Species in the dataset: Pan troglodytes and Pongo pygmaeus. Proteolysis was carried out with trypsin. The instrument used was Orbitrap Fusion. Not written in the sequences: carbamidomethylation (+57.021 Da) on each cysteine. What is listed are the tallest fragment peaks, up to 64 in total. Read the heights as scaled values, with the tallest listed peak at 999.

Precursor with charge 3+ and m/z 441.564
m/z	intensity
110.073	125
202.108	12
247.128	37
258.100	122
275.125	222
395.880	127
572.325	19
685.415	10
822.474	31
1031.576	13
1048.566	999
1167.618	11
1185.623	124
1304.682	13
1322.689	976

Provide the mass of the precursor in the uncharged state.
In daltons, 1321.670, from (m/z − 1.00728) × 3.

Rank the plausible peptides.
{"HHPEHLSGRPR": "near certain"}

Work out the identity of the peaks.
110.073 is Imm-H, 247.128 is a(2), 275.125 is b(2), 395.880 is y(10)+++, 572.325 is y(5), 685.415 is y(6), 822.474 is y(7), 1048.566 is y(9), 1167.618 is y(10)-H2O, 1185.623 is y(10), 1322.689 is p